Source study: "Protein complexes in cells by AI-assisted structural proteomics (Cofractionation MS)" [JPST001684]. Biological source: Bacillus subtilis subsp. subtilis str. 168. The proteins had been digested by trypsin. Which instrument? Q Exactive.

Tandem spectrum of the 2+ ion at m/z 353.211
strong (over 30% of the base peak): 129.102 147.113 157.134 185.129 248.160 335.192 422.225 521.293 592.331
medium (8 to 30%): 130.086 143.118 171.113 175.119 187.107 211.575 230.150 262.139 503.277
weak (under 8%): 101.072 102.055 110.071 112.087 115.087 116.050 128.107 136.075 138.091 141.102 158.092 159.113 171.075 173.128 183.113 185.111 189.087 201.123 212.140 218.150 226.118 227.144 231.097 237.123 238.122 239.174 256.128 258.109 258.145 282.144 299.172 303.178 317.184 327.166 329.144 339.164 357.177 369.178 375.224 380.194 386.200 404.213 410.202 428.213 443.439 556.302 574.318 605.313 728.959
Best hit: LAVSSTK
Reliability: 98%
Calculated mass: 704.4069 Da; Explained intensity: 80%; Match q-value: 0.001; Source protein: 3-oxoacyl-[acyl-carrier-protein] synthase 2 (fabF, O34340); Location: 329-335; Species: Bacillus subtilis; Measured neutral mass: 704.407 Da; Stretches of unproven order: none
Fragment assignments:
147.113 y1 +K
248.160 y2 +T
335.192 y3 +S
422.225 y4 +S
521.293 y5 +V
592.331 y6 +A
185.129 b2 +LA
129.102 y1-H2O
130.086 y1-NH3
230.150 y2-H2O
317.184 y3-H2O
404.213 y4-H2O
574.318 y6-H2O
157.134 a2
143.118 int. AV-CO
159.113 int. VS-CO
171.075 int. ST-H2O
171.113 int. AV
187.107 int. VS
189.087 int. ST
258.145 int. AVS